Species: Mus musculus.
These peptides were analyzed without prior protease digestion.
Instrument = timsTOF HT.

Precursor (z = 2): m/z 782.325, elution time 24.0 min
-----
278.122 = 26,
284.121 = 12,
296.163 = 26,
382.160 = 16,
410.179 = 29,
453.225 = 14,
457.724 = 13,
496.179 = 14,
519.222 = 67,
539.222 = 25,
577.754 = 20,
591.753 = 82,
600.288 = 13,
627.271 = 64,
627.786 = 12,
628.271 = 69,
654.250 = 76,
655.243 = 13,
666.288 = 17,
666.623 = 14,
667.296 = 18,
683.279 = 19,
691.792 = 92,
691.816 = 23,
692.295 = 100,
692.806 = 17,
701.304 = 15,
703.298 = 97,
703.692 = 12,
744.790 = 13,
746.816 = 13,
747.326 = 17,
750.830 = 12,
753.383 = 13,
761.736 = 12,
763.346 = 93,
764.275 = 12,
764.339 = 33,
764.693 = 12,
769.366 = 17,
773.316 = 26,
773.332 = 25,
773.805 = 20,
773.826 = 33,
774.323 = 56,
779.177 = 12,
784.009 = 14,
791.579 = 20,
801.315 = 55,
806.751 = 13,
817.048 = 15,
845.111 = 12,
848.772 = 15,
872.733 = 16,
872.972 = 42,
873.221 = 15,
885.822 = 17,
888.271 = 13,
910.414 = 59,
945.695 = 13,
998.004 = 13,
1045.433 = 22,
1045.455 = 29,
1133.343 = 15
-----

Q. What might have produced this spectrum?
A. {"ASHNEDFPFHAEY": 0.99}

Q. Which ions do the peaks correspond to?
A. 692.295 b12^2 M+1, 703.298 y11^2, 763.346 y6, 691.792 b12^2, 591.753 b10^2, 654.250 b6, 519.222 y4, 627.271 b11^2, 910.414 y7, 801.315 b7, 410.179 b4, 773.316 prec-18^2, 278.122 b3-18, 539.222 b5, 1045.433 b9, 577.754 y9^2, 773.805 prec-17^2, 683.279 b12-17^2, 666.288 y5, 382.160 y3, 453.225 int. PFHA, 496.179 int. HNED, 746.816 y12^2

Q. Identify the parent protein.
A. aldose reductase (Akr1b10, Q8BIV6), residues 304 to 316.